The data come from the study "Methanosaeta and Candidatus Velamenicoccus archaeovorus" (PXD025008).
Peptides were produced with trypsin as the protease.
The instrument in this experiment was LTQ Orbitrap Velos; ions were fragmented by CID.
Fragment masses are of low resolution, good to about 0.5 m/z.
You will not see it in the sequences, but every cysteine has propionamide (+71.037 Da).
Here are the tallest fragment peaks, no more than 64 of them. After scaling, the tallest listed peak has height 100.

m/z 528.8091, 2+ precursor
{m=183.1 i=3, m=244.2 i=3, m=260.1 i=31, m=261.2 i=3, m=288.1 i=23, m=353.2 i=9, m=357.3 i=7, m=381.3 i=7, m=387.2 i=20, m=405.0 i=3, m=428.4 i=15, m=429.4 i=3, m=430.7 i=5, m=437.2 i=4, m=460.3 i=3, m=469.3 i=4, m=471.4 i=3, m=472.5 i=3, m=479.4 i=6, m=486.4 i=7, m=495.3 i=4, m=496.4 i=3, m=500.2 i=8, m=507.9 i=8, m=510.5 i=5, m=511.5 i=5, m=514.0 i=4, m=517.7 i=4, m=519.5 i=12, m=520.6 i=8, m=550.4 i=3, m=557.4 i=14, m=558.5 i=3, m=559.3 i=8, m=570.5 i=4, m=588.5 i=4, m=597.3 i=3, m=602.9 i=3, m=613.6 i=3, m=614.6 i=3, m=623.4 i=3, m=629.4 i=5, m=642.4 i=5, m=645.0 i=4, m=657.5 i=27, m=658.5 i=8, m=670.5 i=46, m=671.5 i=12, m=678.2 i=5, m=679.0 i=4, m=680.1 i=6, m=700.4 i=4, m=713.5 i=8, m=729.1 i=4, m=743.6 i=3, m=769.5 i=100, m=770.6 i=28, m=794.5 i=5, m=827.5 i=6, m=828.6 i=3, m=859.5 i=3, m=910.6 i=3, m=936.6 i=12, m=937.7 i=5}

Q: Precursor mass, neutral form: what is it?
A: Multiplying (m/z − 1.00728) by 2 gives a neutral mass of 1055.604 Da.

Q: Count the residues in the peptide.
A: It has 9 residues.

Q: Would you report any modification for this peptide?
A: No, none to report.

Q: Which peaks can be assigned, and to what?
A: y3 at 357.3 | y4 at 428.4 | y5 at 557.4 | y6 at 670.5 | y7 at 769.5 | b2 at 288.1 | b3 at 387.2 | b5 at 629.4 | b6 at 700.4 | b8 at 910.6 | a2 or y2 at 260.1 | y4+i at 429.4 | y5+i at 558.5 | y6+i at 671.5 | y7+i at 770.6

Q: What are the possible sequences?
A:
1) CIVLEAPLK, very high

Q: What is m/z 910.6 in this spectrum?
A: Identity of m/z 910.6: b8 - the first 8 residues (CIVLEAPL), charge 1+.